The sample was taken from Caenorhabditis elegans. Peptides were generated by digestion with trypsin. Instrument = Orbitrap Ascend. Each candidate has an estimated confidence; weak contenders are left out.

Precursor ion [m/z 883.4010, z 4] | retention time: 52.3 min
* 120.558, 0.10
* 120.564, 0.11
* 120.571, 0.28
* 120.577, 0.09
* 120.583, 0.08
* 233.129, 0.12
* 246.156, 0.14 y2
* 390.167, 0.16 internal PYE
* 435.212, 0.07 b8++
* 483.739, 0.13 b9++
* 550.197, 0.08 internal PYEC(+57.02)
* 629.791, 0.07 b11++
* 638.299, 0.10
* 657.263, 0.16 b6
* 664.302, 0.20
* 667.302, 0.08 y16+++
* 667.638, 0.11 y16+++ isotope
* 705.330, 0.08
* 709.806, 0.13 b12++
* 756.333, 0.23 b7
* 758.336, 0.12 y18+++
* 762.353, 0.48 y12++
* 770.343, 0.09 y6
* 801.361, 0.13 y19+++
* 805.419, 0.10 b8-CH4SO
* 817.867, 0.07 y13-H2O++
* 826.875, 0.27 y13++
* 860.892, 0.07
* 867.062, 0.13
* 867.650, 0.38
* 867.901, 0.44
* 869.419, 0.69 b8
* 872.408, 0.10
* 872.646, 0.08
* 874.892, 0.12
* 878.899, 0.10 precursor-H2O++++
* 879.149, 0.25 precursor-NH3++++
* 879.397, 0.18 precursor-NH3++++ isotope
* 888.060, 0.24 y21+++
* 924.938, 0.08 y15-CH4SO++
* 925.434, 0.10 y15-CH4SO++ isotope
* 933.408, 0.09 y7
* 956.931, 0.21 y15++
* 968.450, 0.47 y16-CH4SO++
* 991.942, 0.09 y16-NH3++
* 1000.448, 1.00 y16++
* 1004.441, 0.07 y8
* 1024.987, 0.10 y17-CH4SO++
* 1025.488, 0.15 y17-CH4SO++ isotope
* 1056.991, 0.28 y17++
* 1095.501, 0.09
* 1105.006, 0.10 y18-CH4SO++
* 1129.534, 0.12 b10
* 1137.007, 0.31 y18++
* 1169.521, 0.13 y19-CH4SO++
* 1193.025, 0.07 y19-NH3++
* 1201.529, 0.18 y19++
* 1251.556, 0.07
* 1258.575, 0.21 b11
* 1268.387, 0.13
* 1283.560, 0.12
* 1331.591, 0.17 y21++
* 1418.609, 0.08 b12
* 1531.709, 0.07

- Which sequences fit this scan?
  M(+15.99)TDGHVVLPYEC(+57.02)ISM(+15.99)IEPHREAYEEHEAR (prob. 99%)

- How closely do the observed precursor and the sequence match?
  The deviation from the calculated m/z of 883.3998 is +1.4 ppm.

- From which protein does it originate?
  Chromosome condensation protein dpy-27 (dpy-27, P48996), residues 1083 to 1111.

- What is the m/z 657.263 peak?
  At m/z 657.263: b6, corresponding to the first 6 residues (MTDGHV), charge 1+.